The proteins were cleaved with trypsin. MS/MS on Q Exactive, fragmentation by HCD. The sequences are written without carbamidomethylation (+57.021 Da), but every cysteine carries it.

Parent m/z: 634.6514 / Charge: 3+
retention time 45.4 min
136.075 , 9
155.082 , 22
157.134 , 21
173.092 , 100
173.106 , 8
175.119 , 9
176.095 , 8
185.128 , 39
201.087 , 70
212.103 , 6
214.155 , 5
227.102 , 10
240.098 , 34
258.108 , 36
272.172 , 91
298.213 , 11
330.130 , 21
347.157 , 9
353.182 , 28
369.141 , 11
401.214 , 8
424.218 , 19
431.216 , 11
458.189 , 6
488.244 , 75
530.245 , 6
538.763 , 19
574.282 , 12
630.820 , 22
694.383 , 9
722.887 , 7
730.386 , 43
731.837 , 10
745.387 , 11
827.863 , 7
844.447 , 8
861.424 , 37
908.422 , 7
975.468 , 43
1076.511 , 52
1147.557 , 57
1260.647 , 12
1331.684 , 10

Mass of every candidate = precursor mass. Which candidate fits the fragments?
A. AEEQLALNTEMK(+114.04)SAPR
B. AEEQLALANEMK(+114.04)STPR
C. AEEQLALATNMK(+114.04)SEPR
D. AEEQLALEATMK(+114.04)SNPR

Answer: C, AEEQLALATNMK(+114.04)SEPR. Count the b and y ions that match: 11 for A, 13 for B, 19 for C and 11 for D.

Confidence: almost certain
Peak annotations: 157.134 is LA-28 internal; 173.092 is a2; 175.119 is y1; 185.128 is LA internal; 201.087 is b2; 227.102 is EP internal; 240.098 is EQ-18 internal; 258.108 is EQ internal; 272.172 is y2; 298.213 is LAL internal; 330.130 is b3; 401.214 is y3; 431.216 is y6^2; 458.189 is b4; 488.244 is y4; 530.245 is y8-17^2; 538.763 is y8^2; 574.282 is y9^2; 630.820 is y10^2; 722.887 is y12^2; 730.386 is y5; 861.424 is y6; 975.468 is y7; 1076.511 is y8; 1147.557 is y9; 1260.647 is y10; 1331.684 is y11